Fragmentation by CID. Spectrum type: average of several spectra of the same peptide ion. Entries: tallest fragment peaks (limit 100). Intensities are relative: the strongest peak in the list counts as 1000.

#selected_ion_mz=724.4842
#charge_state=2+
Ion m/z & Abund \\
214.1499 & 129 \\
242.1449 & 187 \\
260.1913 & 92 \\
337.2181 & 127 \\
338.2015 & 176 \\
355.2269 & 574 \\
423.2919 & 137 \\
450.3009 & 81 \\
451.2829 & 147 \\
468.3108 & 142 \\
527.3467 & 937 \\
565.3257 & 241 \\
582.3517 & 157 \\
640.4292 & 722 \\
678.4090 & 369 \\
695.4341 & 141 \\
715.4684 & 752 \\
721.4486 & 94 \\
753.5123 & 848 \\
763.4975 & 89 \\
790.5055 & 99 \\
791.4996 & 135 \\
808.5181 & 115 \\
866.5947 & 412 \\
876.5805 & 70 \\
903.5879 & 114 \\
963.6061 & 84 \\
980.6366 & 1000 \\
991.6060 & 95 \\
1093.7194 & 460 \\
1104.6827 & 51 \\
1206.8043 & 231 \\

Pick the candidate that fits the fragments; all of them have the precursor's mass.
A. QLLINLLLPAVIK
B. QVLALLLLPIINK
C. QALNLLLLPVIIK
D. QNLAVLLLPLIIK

A = QLLINLLLPAVIK.

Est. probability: 99%
Assigned peaks: a2+ = 214.1499, b2+ = 242.1449, y2+ = 260.1913, b3-H2O+ = 337.2181, b3-NH3+ = 338.2015, b3+ = 355.2269, b4-H2O+ = 450.3009, b4-NH3+ = 451.2829, b4+ = 468.3108, y5+ = 527.3467, b5-NH3+ = 565.3257, b5+ = 582.3517, y6+ = 640.4292, b6-NH3+ = 678.4090, b6+ = 695.4341, prec-H2O++ = 715.4684, y7+ = 753.5123, b7-H2O+ = 790.5055, b7+ = 808.5181, y8+ = 866.5947, b8-H2O+ = 903.5879, y9-NH3+ = 963.6061, y9+ = 980.6366, y10+ = 1093.7194, y11+ = 1206.8043